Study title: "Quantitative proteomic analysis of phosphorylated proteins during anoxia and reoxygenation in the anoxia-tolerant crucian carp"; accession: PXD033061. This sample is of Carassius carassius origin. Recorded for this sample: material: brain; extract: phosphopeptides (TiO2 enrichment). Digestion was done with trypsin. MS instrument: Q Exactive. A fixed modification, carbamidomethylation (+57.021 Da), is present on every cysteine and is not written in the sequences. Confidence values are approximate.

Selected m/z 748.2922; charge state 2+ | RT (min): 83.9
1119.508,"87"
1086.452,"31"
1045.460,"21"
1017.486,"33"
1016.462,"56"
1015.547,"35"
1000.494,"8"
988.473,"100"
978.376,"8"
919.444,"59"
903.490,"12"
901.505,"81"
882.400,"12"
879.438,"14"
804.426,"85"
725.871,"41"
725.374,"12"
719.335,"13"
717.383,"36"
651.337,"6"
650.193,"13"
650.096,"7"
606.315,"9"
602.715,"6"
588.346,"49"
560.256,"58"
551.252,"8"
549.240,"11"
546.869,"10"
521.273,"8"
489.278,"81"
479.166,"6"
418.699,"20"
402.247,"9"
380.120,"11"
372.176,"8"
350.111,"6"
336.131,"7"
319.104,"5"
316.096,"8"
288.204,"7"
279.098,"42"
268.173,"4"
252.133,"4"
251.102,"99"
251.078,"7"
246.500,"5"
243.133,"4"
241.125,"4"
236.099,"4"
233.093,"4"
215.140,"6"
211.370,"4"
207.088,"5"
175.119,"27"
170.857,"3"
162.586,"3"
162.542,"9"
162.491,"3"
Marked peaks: 175.119 -> y1; 288.204 -> y2; 402.247 -> y3; 489.278 -> y4; 588.346 -> y5; 717.383 -> y6; 804.426 -> y7; 919.444 -> y8; 1086.452 -> y9; 279.098 -> b2; 988.473 -> y9-H3PO4; 1119.508 -> y10-H3PO4; 560.256 -> y10-H3PO4++; 479.166 -> b4-H3PO4; 251.102 -> a2
ID: DYMS[Phospho]DSEVSNIR 0.99
Molecular formula: C57H91N16O27PS; Monoisotopic mass: 1494.5698 Da; Matched intensity: 58%; Bond coverage: 10 of 11; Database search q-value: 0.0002